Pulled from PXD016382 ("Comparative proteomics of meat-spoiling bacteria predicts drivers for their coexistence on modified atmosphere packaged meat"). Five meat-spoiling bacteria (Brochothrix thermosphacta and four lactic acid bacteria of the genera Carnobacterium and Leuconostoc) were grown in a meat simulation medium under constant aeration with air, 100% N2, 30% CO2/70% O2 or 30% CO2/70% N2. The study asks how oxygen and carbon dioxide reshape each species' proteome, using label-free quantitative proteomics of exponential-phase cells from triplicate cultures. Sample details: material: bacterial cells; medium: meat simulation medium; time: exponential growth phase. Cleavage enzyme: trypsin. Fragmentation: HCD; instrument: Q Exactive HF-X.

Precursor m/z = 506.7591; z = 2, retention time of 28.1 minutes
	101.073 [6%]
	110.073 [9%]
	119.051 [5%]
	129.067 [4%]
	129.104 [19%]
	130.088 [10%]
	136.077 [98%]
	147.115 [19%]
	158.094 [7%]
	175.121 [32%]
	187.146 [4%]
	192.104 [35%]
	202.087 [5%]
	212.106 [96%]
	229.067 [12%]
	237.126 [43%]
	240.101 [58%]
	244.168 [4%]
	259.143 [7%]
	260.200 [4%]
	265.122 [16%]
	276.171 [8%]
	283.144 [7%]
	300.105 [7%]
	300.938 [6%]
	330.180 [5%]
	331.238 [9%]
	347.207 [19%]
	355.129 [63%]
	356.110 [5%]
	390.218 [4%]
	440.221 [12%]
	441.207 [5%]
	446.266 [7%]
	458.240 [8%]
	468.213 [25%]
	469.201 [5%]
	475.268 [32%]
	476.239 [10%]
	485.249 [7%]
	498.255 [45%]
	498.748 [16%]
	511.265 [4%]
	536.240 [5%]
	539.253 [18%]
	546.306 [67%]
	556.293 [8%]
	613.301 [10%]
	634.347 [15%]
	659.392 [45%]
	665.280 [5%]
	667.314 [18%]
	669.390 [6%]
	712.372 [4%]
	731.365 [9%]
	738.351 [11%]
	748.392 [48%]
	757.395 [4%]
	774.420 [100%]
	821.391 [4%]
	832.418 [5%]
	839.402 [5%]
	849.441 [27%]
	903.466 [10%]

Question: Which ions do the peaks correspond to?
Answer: 136.077 (imm. Y), 748.392 (y7), 237.126 (a2), 849.441 (y8), 129.104 (y1-H2O), 147.115 (y1), 265.122 (b2), 634.347 (y6), 130.088 (y1-NH3), 731.365 (y7-NH3), 331.238 (y3), 446.266 (y4), 832.418 (y8-NH3), 260.200 (y2)

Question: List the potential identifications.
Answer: YTNSTDALK
How sure: 99%

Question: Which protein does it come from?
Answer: Extracellular solute-binding protein (C122C_0553, A0A9Q3XTF9, Leuconostoc gasicomitatum), residues 74 to 82.